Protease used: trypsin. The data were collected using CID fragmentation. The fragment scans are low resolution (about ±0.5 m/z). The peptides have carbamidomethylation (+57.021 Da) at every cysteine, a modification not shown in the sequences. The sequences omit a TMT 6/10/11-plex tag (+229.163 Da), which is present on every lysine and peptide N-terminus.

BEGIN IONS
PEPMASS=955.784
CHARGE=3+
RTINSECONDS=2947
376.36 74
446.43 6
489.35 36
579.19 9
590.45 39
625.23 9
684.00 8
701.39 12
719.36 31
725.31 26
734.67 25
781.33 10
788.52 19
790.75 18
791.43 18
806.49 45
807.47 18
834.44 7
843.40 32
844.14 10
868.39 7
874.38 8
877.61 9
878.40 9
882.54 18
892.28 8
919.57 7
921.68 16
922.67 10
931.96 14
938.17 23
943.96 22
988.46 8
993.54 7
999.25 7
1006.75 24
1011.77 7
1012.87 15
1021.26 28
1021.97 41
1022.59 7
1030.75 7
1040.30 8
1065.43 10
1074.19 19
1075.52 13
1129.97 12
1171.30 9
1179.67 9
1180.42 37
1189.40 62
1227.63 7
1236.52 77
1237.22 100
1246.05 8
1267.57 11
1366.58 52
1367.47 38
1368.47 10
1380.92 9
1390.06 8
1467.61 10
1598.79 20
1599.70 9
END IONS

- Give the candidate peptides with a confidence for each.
  SESQCDEDSVTMSSSSLSETLK - 0.99

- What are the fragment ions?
  1236.52: b21-18^2, 376.36: y1, 1189.40: b20^2, 1366.58: b10, 806.49: y5, 590.45: y3, 1367.47: b10+i, 1180.42: b8, 489.35: y2, 843.40: b13^2 or y14^2, 719.36: y4, 725.31: b11-18^2, 734.67: b11^2, 1006.75: y7, 1598.79: y13 or b12, 788.52: y5-18, 1074.19: b18^2, 807.47: y5+i, 921.68: b15-18^2, 701.39: y4-18, 1267.57: b9 or y10, 1467.61: b11, 1065.43: b7, 684.00: b10^2, 919.57: y6, 1030.75: b17^2, 446.43: b2

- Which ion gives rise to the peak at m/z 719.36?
  Assignment for m/z 719.36: y4, i.e. the last 4 residues (ETLK), charge 1+.

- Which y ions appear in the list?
  y1, y2, y3, y4, y5, y6 and y7.